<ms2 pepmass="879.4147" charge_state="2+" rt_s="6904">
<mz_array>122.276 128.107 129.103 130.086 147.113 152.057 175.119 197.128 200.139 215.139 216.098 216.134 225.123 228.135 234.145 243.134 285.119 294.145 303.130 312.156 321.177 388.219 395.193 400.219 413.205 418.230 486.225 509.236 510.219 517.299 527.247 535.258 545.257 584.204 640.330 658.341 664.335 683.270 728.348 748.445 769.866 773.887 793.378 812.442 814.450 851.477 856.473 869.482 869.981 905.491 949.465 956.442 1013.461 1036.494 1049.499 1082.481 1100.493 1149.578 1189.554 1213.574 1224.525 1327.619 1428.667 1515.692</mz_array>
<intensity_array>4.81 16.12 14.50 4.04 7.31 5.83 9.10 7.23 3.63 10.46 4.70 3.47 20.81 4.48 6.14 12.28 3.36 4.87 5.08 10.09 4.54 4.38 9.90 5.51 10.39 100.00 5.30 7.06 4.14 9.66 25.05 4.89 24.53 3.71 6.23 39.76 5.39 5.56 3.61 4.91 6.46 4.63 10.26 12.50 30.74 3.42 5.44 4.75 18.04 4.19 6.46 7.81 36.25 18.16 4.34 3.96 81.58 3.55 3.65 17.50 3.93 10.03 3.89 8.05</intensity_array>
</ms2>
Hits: {"(+42.01)-LSSTNISGYEM(+15.99)VPSSK": "likely"}
Observed mass: 1756.815 Da
Ions assigned: a1 (128.107), y1-H2O (129.103), y1-NH3 (130.086), y1 (147.113), internal VP (197.128), internal NI-CO (200.139), a2 (215.139), internal TN (216.098), y2-H2O (216.134), b2-H2O (225.123), internal NI (228.135), y2 (234.145), b2 (243.134), internal STN-H2O (285.119), internal STN (303.130), b3-H2O (312.156), y3 (321.177), y4-H2O (400.219), b4-H2O (413.205), y4 (418.230), y5 (517.299), b5-H2O (527.247), b5 (545.257), b6-H2O (640.330), b6 (658.341), y6 (664.335), b7-NH3 (728.348), y7 (793.378), y9-CH4SO (949.465), y8 (956.442), y9 (1013.461), y10-CH4SO (1036.494), y10-H2O (1082.481), y10 (1100.493), y11-CH4SO (1149.578), y11 (1213.574), y12 (1327.619), y13 (1428.667), y14 (1515.692)

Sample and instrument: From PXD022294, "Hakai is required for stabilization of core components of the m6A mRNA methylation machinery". Sample: Drosophila melanogaster. Sample conditions: strain: S2R+; material: cells; genotype: control knockdown (lacZ dsRNA). Cleavage enzyme: trypsin. MS instrument: Q Exactive Plus | fragmentation: HCD.